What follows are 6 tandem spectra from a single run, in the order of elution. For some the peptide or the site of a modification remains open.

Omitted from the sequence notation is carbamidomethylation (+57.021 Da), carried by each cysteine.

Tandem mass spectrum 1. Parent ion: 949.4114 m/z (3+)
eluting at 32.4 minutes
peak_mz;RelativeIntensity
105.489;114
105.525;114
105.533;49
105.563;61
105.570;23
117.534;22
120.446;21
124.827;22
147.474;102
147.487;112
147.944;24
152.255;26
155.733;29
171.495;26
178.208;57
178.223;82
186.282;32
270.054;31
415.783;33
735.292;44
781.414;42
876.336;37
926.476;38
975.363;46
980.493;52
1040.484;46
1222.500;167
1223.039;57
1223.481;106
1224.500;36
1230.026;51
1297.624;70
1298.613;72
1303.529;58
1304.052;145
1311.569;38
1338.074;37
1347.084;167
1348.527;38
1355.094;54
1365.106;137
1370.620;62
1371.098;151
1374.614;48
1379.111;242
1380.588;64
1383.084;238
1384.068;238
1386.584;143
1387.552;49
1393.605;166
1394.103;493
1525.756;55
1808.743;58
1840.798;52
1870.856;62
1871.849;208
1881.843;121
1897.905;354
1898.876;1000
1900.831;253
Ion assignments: 926.476 -> y8, 1525.756 -> y13, 1871.849 -> y16 +ACD, 781.414 -> z7, 1347.084 -> z24(2+), 1223.481 -> c11, 1808.743 -> c16
Call: HSYSQDAADACDIDEIEEVPTTSHR
Estimated confidence: 0.60
Also possible: anything else, probability 0.40

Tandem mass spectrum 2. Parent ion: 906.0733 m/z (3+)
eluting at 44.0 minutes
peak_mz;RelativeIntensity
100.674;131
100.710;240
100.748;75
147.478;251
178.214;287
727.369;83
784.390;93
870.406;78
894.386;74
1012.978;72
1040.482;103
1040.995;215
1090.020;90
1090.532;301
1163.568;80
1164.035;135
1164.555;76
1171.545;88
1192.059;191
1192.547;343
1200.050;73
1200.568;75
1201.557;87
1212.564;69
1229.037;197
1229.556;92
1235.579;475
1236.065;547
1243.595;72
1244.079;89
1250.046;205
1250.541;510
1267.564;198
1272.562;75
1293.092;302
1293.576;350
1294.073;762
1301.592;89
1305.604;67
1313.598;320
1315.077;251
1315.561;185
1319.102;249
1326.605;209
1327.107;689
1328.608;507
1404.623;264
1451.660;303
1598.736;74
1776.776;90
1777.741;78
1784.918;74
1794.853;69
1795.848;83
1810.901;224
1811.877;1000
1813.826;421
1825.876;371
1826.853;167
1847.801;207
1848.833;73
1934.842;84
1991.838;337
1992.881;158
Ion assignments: 1201.557 -> y11, 870.406 -> z8, 1313.598 -> z12, 1040.482 -> z19(2+), 1090.020 -> z20(2+) +V, 1192.059 -> z22(2+) +GM[Oxidation], 1235.579 -> z23(2+) +S, 1293.092 -> z24(2+) +D, 1267.564 -> c12, 1404.623 -> c13 +H, 1776.776 -> c16 +QPM[Oxidation], 1847.801 -> c17 +A, 1934.842 -> c18 +S, 1991.838 -> c19 +G, 1250.541 -> c23(2+), 1294.073 -> c24(2+) +S, 727.369 -> z6+H, 784.390 -> z7+H, 1451.660 -> z13+H, 1598.736 -> z14+H
Call: DDSGM[Oxidation]VAPSNIFHQPM[Oxidation]ASGFVDFSK
Estimated confidence: 0.99
Precursor mass error: +1.3 ppm

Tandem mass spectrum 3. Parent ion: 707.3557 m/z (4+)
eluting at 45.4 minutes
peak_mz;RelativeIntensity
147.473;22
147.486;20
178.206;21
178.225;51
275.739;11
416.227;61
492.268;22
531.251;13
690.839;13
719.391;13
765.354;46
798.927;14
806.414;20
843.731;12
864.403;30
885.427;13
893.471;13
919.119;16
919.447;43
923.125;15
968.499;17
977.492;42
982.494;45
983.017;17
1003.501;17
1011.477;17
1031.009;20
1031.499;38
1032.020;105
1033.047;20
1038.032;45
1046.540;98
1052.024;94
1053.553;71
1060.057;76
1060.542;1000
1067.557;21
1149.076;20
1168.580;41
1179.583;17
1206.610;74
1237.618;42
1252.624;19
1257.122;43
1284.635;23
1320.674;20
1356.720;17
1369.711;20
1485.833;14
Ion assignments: 977.492 -> y9, 1320.674 -> y12 +PFV, 416.227 -> z4, 531.251 -> z5 +D, 765.354 -> z7 +AY, 1060.542 -> z10 +VPV, 1011.477 -> z18(2+), 1168.580 -> z21(2+) +LNS, 492.268 -> c4, 719.391 -> c6 +LN, 806.414 -> c7 +S, 893.471 -> c8 +S, 982.494 -> c17(2+), 1032.020 -> c18(2+) +V, 1067.557 -> c19(2+) +A, 1149.076 -> c20(2+) +Y, 1206.610 -> c21(2+) +D, 1257.122 -> c22(2+) +T
Call: HSLHLNSSIPCM[Oxidation]IPFVPVAYDTSPK
Estimated confidence: 0.90
Precursor mass error: +2.0 ppm

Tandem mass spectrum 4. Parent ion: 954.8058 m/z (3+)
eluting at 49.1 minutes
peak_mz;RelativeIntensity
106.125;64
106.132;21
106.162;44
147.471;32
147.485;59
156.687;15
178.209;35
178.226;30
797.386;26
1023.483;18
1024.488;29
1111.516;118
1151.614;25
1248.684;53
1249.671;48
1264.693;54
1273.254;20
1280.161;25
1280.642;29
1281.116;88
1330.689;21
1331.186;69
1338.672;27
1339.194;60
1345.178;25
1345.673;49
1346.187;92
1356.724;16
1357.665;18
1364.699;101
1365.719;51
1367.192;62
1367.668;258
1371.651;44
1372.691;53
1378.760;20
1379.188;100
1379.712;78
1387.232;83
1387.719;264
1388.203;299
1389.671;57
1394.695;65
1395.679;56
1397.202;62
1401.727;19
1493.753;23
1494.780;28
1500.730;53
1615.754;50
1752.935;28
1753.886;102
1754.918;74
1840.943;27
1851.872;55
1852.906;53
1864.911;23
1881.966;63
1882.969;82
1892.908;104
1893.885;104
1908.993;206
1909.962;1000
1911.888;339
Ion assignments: 1151.614 -> y10, 1264.693 -> y11 +L, 797.386 -> z7, 1248.684 -> z11, 1280.161 -> z22(2+), 1024.488 -> c9, 1111.516 -> c10 +S, 1371.651 -> c12 +LF, 1500.730 -> c13 +E, 1615.754 -> c14 +D, 1493.753 -> z13+H, 1840.943 -> z16+H, 1023.483 -> c9-H
Call: ADTKGFCNISLFEDLPLQEPQSPQK
Estimated confidence: 0.90
Precursor mass error: +1.7 ppm

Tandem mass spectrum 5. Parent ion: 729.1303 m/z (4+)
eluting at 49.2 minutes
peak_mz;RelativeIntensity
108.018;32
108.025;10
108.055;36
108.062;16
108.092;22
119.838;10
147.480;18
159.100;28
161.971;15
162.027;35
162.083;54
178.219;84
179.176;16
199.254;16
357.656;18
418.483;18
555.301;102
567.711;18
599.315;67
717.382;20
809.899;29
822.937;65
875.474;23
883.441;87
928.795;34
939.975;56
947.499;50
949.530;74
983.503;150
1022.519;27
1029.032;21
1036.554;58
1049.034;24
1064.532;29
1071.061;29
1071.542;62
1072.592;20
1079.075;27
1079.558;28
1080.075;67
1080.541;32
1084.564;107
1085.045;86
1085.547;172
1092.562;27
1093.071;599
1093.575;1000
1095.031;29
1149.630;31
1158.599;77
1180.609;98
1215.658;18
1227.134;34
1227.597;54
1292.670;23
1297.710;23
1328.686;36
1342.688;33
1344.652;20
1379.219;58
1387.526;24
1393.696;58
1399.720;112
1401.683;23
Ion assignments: 159.100 -> z1 +R, 555.301 -> z5, 949.530 -> z9, 1036.554 -> z10 +S, 1149.630 -> z11 +I, 717.382 -> z13(2+) +HF, 822.937 -> z15(2+) +NP, 1158.599 -> z20(2+), 1227.134 -> z21(2+) +H, 928.795 -> z24(3+) +TTE, 599.315 -> c5, 875.474 -> c7 +LY, 1022.519 -> c8 +F, 809.899 -> c13(2+), 883.441 -> c14(2+) +F, 939.975 -> c15(2+) +I, 983.503 -> c16(2+) +S, 1180.609 -> c20(2+), 1297.710 -> z12+H
Call: LTTEHLYFTFNPHFISLPPSTPPTR
Estimated confidence: 0.99
Precursor mass error: +2.1 ppm

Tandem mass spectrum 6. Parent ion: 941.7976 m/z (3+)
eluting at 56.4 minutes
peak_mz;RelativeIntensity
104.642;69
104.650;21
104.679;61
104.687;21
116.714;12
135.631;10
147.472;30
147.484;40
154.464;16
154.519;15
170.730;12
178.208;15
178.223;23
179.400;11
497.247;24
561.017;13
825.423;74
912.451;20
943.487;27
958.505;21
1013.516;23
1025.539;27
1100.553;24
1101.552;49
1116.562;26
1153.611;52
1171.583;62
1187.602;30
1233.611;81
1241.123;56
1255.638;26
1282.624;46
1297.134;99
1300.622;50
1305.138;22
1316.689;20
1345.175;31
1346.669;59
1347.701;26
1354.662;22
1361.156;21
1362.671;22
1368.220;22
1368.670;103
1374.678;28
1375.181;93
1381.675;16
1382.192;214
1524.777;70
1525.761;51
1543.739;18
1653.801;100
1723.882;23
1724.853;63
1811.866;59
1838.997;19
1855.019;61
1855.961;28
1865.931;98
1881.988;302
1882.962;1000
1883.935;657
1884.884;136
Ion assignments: 1116.562 -> y10, 1187.602 -> y11 +A, 1013.516 -> z9, 1100.553 -> z10 +S, 1171.583 -> z11 +A, 1300.622 -> z12 +E, 1297.134 -> z23(2+), 1346.669 -> z24(2+) +V, 497.247 -> c4, 825.423 -> c7 +LQS, 912.451 -> c8 +S, 1025.539 -> c9 +L, 1153.611 -> c10 +Q, 1282.624 -> c11 +E, 1524.777 -> c13 +LE, 1653.801 -> c14 +E, 1724.853 -> c15 +A, 1811.866 -> c16 +S, 943.487 -> z8+H, 1101.552 -> z10+H
Call: DVQHLQSSLQELEEASANQIADLER
Estimated confidence: 0.99
Precursor mass error: +1.0 ppm

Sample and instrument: Recorded for this sample: run type: standard; material: synthetic tryptic peptide pool. Acquisition: ETD on Orbitrap Fusion ETD. No biological sample was used; the peptides were synthesised.